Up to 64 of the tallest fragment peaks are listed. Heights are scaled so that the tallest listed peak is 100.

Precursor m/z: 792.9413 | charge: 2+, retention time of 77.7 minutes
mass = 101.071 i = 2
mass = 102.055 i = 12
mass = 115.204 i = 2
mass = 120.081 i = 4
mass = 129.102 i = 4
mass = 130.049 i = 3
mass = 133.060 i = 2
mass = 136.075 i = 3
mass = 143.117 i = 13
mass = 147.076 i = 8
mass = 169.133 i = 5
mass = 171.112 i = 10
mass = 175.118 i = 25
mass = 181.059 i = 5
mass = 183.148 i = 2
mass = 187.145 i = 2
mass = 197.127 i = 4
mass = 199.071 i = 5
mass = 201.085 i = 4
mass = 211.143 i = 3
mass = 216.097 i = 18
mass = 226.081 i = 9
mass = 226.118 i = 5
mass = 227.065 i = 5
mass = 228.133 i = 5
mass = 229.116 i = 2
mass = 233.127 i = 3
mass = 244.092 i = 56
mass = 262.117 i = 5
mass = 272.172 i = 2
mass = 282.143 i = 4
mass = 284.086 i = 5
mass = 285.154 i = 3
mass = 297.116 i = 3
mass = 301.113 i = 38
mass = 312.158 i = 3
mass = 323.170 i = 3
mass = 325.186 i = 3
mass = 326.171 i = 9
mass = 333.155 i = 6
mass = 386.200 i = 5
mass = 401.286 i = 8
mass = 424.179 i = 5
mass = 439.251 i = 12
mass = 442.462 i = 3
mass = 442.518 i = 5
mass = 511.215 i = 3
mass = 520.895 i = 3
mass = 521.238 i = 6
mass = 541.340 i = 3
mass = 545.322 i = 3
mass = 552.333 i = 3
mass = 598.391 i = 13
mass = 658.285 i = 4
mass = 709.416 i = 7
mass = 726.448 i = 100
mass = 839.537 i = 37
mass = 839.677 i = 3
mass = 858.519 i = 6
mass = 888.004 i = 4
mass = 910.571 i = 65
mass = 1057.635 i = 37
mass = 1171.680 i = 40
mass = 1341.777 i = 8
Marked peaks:
- y(1), 175.118
- y(3), 401.286
- y(6), 726.448
- y(7), 839.537
- y(8), 910.571
- y(9), 1057.635
- y(10), 1171.680
- y(12), 1341.777
- b(2), 244.092
- b(3), 301.113
- y(6)-NH3, 709.416
- b(2)-H2O, 226.081
- b(2)-NH3, 227.065
- b(3)-NH3, 284.086
- b(5)-NH3, 511.215
- b(6)-NH3, 658.285
- a(2), 216.097
- internal-GL-CO, 143.117
- internal-PV-CO, 169.133
- internal-GL, 171.112
- internal-IP-CO, 183.148
- internal-PV, 197.127
- internal-IP, 211.143
- internal-LN, 228.133
- internal-VE, 229.116
- internal-NF, 262.117
- internal-GLN, 285.154
- internal-PVE, 326.171
- internal-NFA, 333.155
- internal-IPVE, 439.251
- internal-PVELL, 552.333
- immonium E, 102.055
- immonium F, 120.081
Putative IDs:
  NEGLNFAIPVELLR (confidence 99%)
Bonds covered: 9 of 13 | Precursor neutral mass: 1583.868 Da

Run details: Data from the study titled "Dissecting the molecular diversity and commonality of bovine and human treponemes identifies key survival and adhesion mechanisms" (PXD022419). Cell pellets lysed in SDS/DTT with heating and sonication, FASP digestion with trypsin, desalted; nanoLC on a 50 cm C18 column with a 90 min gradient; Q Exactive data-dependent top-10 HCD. Recorded for this sample: material: cell pellet. The enzyme used for digestion was trypsin. Instrument used: Q Exactive.